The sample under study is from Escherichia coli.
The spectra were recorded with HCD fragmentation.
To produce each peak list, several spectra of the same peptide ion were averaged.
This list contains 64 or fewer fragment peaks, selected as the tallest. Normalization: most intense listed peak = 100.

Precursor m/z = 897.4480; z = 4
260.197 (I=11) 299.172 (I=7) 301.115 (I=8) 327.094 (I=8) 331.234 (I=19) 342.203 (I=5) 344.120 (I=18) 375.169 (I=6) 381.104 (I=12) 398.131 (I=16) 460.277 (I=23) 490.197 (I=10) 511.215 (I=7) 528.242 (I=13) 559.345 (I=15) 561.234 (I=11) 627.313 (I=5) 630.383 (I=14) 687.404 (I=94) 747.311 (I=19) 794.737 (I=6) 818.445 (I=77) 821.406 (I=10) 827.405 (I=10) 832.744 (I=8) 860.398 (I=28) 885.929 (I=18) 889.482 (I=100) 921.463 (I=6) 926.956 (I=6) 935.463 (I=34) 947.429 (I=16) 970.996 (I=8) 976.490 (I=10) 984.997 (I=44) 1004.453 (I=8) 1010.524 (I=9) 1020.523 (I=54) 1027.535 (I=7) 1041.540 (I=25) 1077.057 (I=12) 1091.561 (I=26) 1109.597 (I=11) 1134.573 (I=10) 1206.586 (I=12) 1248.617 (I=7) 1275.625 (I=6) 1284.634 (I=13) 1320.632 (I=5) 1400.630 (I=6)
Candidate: DKMDAWLSGPNANKIEVVIANNDAMAMGAVEALK [0.99]
Molecular formula: C154H252N42O50S3; Source protein: D-galactose/methyl-galactoside binding periplasmic protein MglB (mglB, P0AEE5); Taxon: Escherichia coli; Residues the ladder does not order: D1-M3, P10-N13, K14-I15, L33-K34
Identified fragments:
260.20 y2+
299.17 IAN internal
301.12 NDA internal
331.23 y3+
342.20 IEV internal
344.12 NND internal
375.17 b3+
460.28 y4+
490.20 b4+
559.35 y5+
561.23 b5+
630.38 y6+
687.40 y7+
747.31 b6+
818.45 y8+
821.41 b15++
832.74 b23+++
860.40 b7+
885.93 b16++
889.48 y9+
926.96 b17-NH3++
935.46 b17++
947.43 b8+
976.49 b18-NH3++
985.00 b18++
1004.45 b9+
1020.52 y10+
1041.54 b19++
1077.06 b20++
1091.56 y11+
1206.59 y12+
1248.62 b23++
1275.63 b24-NH3++
1320.63 y13+
1400.63 b13+